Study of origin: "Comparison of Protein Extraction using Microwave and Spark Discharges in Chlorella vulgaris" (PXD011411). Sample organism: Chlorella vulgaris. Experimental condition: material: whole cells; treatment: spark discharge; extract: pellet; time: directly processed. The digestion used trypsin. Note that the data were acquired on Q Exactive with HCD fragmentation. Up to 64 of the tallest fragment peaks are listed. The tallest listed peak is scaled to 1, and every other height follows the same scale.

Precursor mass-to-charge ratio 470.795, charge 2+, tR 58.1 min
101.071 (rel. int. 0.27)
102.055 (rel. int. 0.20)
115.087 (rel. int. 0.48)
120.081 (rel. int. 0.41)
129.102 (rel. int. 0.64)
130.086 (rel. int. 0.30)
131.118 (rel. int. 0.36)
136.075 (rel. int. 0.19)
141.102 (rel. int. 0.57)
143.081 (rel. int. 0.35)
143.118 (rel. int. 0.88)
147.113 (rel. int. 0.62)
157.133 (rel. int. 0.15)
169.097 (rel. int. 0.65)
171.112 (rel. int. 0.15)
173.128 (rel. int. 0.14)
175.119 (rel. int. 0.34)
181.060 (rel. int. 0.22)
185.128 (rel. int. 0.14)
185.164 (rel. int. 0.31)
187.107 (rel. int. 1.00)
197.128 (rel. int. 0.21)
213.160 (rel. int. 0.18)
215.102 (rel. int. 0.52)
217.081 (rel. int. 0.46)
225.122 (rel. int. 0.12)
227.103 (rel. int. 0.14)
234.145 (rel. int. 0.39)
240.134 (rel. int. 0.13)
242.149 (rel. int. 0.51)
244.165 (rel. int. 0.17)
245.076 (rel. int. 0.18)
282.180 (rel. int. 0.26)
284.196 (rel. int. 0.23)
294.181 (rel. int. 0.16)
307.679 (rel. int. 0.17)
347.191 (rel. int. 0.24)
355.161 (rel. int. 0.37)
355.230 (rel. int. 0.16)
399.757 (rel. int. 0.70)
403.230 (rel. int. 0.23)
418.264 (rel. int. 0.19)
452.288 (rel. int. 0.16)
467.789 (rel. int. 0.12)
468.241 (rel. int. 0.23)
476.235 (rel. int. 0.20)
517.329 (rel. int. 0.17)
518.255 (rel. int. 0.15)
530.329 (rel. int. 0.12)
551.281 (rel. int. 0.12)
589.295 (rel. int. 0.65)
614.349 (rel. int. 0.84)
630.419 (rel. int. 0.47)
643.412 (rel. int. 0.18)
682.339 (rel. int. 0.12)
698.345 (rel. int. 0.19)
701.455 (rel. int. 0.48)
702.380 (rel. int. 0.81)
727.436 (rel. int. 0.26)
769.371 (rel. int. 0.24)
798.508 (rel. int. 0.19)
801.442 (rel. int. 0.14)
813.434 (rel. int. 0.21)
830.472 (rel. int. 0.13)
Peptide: AAPALVALSK
P(correct): 99%
Formula: C43H77N11O12
Monoisotopic mass: 939.5753 Da
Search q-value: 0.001
Taxon: Chlorella vulgaris
Precursor neutral mass: 939.575 Da
Specificity: one end was not made by the enzyme
Order not shown by the fragments: A7-L8
Peak labels: 115.09: a(2); 129.10: y(1)-H2O; 130.09: y(1)-NH3; 143.08: b(2); 147.11: y(1); 234.15: y(2); 240.13: b(3); 282.18: int. PAL; 284.20: int. ALV; 399.76: y(8)++; 418.26: y(4); 452.29: int. PALVA; 517.33: y(5); 630.42: y(6); 701.46: y(7); 798.51: y(8)